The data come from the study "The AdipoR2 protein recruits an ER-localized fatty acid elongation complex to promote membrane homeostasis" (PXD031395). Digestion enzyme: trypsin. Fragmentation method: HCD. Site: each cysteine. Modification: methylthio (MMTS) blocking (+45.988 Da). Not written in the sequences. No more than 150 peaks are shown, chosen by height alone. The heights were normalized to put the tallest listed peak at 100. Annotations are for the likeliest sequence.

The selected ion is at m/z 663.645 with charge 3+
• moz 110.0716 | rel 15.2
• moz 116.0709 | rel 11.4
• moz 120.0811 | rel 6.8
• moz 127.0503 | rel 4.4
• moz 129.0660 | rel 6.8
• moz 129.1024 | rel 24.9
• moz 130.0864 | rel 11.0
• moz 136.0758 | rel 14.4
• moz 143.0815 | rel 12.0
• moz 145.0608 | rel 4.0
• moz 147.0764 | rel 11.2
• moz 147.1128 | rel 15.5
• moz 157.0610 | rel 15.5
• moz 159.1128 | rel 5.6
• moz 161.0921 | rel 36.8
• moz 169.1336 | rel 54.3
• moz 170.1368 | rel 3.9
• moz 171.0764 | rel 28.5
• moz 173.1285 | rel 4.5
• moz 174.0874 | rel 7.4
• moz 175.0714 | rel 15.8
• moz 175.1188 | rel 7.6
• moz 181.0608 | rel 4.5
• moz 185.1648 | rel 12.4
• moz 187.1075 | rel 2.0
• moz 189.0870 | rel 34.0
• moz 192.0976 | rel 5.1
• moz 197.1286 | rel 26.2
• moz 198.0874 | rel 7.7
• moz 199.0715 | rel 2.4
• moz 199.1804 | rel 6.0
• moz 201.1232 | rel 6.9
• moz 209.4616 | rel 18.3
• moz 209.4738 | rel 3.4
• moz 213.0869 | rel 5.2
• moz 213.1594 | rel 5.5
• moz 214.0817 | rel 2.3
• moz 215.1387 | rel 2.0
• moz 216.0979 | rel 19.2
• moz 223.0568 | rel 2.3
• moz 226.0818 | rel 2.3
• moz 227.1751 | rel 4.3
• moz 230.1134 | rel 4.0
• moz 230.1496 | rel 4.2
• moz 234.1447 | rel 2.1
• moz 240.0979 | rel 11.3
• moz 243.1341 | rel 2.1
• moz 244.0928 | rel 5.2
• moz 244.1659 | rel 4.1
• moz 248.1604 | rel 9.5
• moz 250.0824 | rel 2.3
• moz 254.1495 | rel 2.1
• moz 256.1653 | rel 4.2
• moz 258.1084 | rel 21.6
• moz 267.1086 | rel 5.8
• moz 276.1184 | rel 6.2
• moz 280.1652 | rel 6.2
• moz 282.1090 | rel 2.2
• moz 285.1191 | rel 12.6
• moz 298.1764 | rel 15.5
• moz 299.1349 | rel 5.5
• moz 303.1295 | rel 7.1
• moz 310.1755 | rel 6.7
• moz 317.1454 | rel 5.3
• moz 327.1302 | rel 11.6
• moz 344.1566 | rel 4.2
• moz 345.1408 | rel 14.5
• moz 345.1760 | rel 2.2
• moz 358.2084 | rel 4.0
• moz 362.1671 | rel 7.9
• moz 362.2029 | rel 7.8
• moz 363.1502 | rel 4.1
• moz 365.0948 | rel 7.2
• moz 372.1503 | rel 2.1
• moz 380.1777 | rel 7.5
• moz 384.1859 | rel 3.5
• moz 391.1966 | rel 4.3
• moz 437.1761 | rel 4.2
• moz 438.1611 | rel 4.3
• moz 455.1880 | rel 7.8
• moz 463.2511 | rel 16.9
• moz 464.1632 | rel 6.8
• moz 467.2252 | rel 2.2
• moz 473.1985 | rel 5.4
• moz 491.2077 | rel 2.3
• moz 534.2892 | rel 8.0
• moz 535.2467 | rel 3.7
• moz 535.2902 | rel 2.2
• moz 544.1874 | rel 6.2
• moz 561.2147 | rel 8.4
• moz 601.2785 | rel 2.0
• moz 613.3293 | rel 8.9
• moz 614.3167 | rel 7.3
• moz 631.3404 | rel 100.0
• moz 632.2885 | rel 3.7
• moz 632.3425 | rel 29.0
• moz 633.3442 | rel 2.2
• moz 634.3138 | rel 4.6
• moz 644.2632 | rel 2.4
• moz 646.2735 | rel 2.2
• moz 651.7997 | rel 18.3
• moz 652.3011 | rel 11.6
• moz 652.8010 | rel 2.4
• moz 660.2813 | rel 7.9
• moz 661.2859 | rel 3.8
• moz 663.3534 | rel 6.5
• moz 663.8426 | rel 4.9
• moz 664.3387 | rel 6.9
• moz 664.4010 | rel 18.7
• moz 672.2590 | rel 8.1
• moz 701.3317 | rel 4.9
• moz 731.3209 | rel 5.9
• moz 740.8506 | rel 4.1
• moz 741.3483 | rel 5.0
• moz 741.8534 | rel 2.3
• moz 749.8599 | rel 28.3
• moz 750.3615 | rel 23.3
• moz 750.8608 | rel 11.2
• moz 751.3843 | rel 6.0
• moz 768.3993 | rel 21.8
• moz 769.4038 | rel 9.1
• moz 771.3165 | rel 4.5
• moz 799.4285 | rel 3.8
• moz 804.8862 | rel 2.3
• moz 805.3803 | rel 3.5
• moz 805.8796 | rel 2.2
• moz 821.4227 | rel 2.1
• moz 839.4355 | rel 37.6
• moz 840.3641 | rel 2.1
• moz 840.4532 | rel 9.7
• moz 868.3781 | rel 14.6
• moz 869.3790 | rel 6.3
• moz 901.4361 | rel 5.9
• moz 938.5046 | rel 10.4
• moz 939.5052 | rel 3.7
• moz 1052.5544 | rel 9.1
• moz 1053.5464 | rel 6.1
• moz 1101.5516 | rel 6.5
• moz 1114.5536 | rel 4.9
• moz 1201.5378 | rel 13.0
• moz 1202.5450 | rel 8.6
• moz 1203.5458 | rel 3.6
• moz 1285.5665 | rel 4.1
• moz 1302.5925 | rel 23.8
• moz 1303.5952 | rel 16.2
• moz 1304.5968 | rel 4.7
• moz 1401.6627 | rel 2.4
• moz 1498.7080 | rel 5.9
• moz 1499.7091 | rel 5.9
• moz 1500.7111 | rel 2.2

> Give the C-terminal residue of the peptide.
Residue: lysine (K).

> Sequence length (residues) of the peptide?
A total of 19 residues.

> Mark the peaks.
147.11 y1 +K, 248.16 y2 +T, 362.20 y3 +N, 463.25 y4 +T, 534.29 y5 +A, 631.34 y6 +P, 768.40 y7 +H, 839.44 y8 +A, 938.50 y9 +V, 1052.55 y10 +N, 1201.54 y11 +C, 601.28 y11^2+, 1302.59 y12 +T, 651.80 y12^2+, 1401.66 y13 +V, 701.33 y13^2+, 1498.71 y14 +P, 749.86 y14^2+, 189.09 b2 +TS, 276.12 b3 +S, 363.15 b4 +S, 491.21 b5 +Q, 129.10 y1-H2O, 130.09 y1-NH3, 230.15 y2-H2O, 116.07 y2-NH3^2+, 345.18 y3-NH3, 613.33 y6-H2O, 614.32 y6-NH3, 821.42 y8-H2O, 1285.57 y12-NH3, 740.85 y14-H2O^2+, 741.35 y14-NH3^2+, 804.89 y15-H2O^2+, 805.38 y15-NH3^2+, 171.08 b2-H2O, 258.11 b3-H2O, 345.14 b4-H2O, 473.20 b5-H2O, 161.09 a2, 147.08 int SS-CO, 157.06 int SS-H2O, 169.13 int PV-CO, 173.13 int VT-CO, 175.07 int SS, 197.13 int PV, 198.09 int SQ-H2O, 201.12 int VT, 216.10 int SQ, 280.17 int PVT-H2O, 285.12 int SSQ-H2O, 298.18 int PVT, 299.13 int TNT-H2O, 303.13 int SSQ, 317.15 int TNT, 365.09 int TCN, 384.19 int PATN, 464.16 int VTCN, 561.21 int PVTCN, 660.28 int PVTCNV, 110.07 immonium H, 170.14 int PV-CO isotope, 535.29 y5 isotope, 632.34 y6 isotope, 633.34 y6 2nd isotope, 652.30 y12^2+ isotope, 652.80 y12^2+ 2nd isotope, 661.29 int PVTCNV isotope, 741.85 y14-NH3^2+ isotope, 750.36 y14^2+ isotope, 750.86 y14^2+ 2nd isotope, 769.40 y7 isotope, 805.88 y15-NH3^2+ isotope, 939.51 y9 isotope, 1202.55 y11 isotope, 1203.55 y11 2nd isotope, 1303.60 y12 isotope, 1304.60 y12 2nd isotope, 1499.71 y14 isotope, 1500.71 y14 2nd isotope

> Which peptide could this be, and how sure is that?
  TSSSQPVTCNVAHPATNTK [99%]

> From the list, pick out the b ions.
b2, b3, b4 and b5.